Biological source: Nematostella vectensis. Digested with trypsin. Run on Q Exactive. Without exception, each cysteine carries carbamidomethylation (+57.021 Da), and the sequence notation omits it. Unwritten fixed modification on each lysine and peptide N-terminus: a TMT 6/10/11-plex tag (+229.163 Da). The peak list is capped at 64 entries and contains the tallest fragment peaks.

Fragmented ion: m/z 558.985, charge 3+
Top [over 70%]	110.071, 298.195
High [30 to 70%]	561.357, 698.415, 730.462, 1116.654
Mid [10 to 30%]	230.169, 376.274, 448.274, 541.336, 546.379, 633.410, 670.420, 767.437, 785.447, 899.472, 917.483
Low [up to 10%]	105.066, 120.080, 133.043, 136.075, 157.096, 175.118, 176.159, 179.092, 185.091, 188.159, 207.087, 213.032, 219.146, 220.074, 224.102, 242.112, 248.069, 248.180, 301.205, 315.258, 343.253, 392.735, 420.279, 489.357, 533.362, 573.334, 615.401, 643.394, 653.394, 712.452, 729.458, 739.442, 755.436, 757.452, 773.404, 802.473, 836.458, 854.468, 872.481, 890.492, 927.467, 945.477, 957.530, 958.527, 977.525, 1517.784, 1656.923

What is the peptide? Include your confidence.
AFLHSCPSGLK
Match probability: 99%

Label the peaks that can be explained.
m/z 110.071: imm H
m/z 120.080: imm F
m/z 133.043: imm C(cam)
m/z 157.096: int(PS-CO)
m/z 185.091: int(PS)
m/z 220.074: int(SC-CO)
m/z 224.102: int(PSG-H2O)
m/z 230.169: cleaved tag
m/z 242.112: int(PSG)
m/z 248.069: int(SC)
m/z 301.205: b1+
m/z 376.274: y1+
m/z 420.279: a2+
m/z 448.274: b2+
m/z 489.357: y2+
m/z 533.362: a3+
m/z 546.379: y3+
m/z 561.357: b3+
m/z 615.401: y4-H2O+
m/z 633.410: y4+
m/z 670.420: a4+
m/z 698.415: b4+
m/z 712.452: y5-H2O+
m/z 730.462: y5+
m/z 757.452: a5+
m/z 767.437: b5-H2O+
m/z 785.447: b5+
m/z 872.481: y6-H2O+
m/z 890.492: y6+
m/z 917.483: a6+
m/z 927.467: b6-H2O+
m/z 945.477: b6+
m/z 977.525: y7+